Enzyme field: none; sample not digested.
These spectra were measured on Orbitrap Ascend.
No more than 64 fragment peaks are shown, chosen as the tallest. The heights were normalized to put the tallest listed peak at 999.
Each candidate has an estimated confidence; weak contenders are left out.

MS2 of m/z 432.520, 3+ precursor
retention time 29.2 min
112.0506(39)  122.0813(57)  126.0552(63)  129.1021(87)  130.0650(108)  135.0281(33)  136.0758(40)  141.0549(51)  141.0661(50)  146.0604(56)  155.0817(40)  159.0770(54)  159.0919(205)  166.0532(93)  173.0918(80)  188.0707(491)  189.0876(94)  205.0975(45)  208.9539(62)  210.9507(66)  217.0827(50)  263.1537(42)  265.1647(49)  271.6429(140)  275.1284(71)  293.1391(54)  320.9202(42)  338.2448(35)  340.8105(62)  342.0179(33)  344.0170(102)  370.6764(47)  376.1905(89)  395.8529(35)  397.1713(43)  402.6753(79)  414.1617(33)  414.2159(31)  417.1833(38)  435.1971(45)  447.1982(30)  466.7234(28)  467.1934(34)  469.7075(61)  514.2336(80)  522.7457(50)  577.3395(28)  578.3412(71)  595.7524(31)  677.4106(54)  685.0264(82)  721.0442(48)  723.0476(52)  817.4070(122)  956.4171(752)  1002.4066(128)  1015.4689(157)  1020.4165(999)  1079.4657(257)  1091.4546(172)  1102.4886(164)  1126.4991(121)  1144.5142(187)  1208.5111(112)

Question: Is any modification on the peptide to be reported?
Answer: Yes, modified as follows: oxidation on M3.

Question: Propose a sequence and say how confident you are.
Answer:
1. SEM[Oxidation]DRRNDAW (0.99)

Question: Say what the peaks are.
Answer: 159.0919 Imm-W, 189.0876 a2, 205.0975 y1, 217.0827 b2, 466.7234 y7^2+, 595.7524 y9-H2O^2+, 817.4070 y6, 956.4171 b8-CH4SO, 1002.4066 b8-H2O, 1015.4689 y8-CH4SO, 1020.4165 b8, 1079.4657 y8, 1091.4546 b9, 1144.5142 y9-CH4SO, 1208.5111 y9